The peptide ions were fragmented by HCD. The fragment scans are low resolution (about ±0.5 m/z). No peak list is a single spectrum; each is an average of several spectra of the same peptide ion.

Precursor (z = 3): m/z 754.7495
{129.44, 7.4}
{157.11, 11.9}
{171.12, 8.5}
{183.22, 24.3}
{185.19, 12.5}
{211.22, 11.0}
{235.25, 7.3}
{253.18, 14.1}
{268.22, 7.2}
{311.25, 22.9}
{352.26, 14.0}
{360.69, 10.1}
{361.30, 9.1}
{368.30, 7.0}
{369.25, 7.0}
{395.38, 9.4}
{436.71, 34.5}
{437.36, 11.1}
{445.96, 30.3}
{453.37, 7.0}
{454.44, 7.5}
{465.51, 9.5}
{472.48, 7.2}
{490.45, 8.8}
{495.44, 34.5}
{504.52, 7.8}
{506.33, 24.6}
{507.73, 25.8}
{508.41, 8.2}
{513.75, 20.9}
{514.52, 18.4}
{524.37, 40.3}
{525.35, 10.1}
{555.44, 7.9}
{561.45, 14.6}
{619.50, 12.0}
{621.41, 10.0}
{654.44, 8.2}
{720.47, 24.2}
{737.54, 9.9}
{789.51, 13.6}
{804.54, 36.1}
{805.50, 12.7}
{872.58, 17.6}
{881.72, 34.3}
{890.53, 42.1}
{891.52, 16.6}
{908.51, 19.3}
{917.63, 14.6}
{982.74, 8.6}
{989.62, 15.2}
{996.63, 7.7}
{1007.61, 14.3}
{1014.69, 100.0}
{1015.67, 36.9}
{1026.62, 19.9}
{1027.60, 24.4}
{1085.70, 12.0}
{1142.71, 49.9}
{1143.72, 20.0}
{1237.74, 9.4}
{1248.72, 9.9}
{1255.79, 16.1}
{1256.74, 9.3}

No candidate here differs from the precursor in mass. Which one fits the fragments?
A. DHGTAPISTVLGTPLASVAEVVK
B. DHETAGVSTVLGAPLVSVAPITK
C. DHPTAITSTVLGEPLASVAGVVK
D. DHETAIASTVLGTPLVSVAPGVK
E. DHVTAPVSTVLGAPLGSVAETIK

Choose E, DHVTAPVSTVLGAPLGSVAETIK.

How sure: secure
Labelled peaks: {"y3": 361.30, "y4": 490.45, "y5": 561.45, "y8": 804.54, "y9": 917.63, "y10": 1014.69, "y11": 1085.70, "y12": 1142.71, "y13": 1255.79, "b2": 253.18, "b3": 352.26, "b4": 453.37, "b5": 524.37, "b6": 621.41, "b6²⁺": 311.25, "b7": 720.47, "b7²⁺": 360.69, "b9": 908.51, "b10": 1007.61, "b10²⁺": 504.52, "b13": 1248.72, "y4-H2O": 472.48, "y13-H2O²⁺": 619.50, "b2-H2O": 235.25, "b5-H2O": 506.33, "b8-H2O": 789.51, "b9-H2O": 890.53, "b10-H2O": 989.62, "b5 isotope": 525.35, "y8 isotope": 805.50, "b9-H2O isotope": 891.52, "y10 isotope": 1015.67, "y12 isotope": 1143.72, "y13 isotope": 1256.74}